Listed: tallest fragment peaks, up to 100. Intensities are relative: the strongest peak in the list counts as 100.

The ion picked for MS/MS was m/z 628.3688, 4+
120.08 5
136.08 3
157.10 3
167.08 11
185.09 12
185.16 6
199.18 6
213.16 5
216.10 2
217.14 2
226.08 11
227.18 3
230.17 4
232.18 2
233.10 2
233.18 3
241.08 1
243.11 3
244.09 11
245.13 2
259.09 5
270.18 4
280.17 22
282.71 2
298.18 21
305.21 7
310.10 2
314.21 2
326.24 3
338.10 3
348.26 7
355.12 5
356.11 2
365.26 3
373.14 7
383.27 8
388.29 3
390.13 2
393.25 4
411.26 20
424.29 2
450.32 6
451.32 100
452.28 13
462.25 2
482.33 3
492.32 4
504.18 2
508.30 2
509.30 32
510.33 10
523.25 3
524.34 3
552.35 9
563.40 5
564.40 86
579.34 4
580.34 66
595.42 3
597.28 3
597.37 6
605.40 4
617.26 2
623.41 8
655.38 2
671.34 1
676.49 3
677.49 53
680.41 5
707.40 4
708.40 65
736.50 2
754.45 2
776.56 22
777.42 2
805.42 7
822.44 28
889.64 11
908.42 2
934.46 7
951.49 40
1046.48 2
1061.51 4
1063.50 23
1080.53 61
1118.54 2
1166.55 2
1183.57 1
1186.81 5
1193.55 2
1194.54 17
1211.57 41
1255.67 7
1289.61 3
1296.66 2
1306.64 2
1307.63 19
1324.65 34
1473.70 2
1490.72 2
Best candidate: (+304.21)-FGAQNEEMLPSILVLLK(+304.21)
Confidence in the match: confident
Alternative assignments: none
Formula: C103[13C]14H194N22[15N]4O31S; Calculated monoisotopic mass: 2509.4475 Da; Mass error: -0.6 ppm; Protein match: Coatomer subunit gamma-1 (Copg1, Q4AEF8); Position in protein: 498-514; Observed mass: 2509.446 Da
Peak annotations: 120.08 (Imm-F), 157.10 (int. PS-CO), 167.08 (int. PS-H2O), 185.09 (int. PS), 185.16 (int. LV-CO), 199.18 (int. IL-CO), 213.16 (int. LV), 216.10 (int. NE-CO), 217.14 (int. ML-CO), 226.08 (int. NE-H2O), 227.18 (int. IL), 241.08 (int. EE-H2O), 243.11 (int. QN), 244.09 (int. NE), 245.13 (int. ML), 259.09 (int. EE), 280.17 (int. LPS-H2O), 282.71 (y2^2+), 298.18 (int. LPS), 305.21 (cleaved tag), 314.21 (int. SIL), 326.24 (int. ILV), 355.12 (int. NEE-H2O), 373.14 (int. NEE), 390.13 (int. EEM), 411.26 (int. LPSI), 424.29 (a1), 451.32 (y1), 452.28 (b1), 504.18 (int. NEEM), 509.30 (b2), 510.33 (int. PSILV), 552.35 (a3), 564.40 (y2), 580.34 (b3), 623.41 (int. PSILVL), 677.49 (y3), 680.41 (a4), 708.40 (b4), 776.56 (y4), 805.42 (b5-NH3), 822.44 (b5), 889.64 (y5), 934.46 (b6-NH3), 951.49 (b6), 1063.50 (b7-NH3), 1080.53 (b7), 1183.57 (a8), 1186.81 (y8), 1193.55 (b8-H2O), 1194.54 (b8-NH3), 1211.57 (b8), 1296.66 (a9), 1306.64 (b9-H2O), 1307.63 (b9-NH3), 1324.65 (b9), 1490.72 (b11-H2O)

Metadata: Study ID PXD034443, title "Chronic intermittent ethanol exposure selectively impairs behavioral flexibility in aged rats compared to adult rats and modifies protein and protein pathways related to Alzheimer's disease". Biological source: Rattus norvegicus. Conditions of this sample: material: hippocampus; time: aged (70 weeks old at start); tmt mix: ethanol gavage and water gavage rats; fraction: 5. Digestion of the proteins employed trypsin. Instrument = Q Exactive HF.